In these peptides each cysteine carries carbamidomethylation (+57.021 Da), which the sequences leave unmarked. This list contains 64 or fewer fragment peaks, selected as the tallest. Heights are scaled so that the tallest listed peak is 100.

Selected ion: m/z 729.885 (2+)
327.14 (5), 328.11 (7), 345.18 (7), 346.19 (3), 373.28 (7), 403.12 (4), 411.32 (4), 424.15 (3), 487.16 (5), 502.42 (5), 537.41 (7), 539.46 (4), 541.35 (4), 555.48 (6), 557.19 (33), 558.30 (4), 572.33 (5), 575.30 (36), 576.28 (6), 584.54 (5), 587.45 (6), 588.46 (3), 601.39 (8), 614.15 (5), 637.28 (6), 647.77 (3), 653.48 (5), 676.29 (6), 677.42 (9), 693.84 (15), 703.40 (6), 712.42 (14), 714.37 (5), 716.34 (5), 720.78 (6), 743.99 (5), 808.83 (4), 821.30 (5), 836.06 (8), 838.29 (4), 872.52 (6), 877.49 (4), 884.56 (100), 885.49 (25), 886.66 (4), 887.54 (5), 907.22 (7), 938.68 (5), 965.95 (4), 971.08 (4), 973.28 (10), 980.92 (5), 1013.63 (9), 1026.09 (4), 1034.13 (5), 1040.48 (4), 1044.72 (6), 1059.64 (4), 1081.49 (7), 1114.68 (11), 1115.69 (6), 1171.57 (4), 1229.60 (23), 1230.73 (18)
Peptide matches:
  TQDTEPSLWLLR (very strong, 99%)
Mods: none
Chemical formula: C65H103N17O21
Monoisotopic mass: 1457.7514 Da
Backbone bonds with an ion: 6 of 11
Fragment matches:
| m/z | ion |
|---|---|
| 327.14 | b3-H2O |
| 328.11 | b3-NH3 |
| 345.18 | b3 |
| 557.19 | b5-H2O |
| 575.30 | b5 |
| 576.28 | b5 13C |
| 587.45 | y4 |
| 872.52 | b8 |
| 884.56 | y7 |
| 885.49 | y7 13C |
| 1013.63 | y8 |
| 1040.48 | b9-H2O |
| 1114.68 | y9 |
| 1115.69 | y9 13C |
| 1171.57 | b10 |
| 1229.60 | y10 |
| 1230.73 | y10 13C |

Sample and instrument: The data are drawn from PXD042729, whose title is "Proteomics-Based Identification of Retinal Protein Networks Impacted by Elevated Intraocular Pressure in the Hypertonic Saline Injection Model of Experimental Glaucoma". The sample was sourced from Rattus norvegicus. The sample: strain: Brown Norway; material: retina. The digestion used trypsin. MS used: LTQ Orbitrap Velos. Fragments were measured at unit resolution, so match them within 0.5 m/z.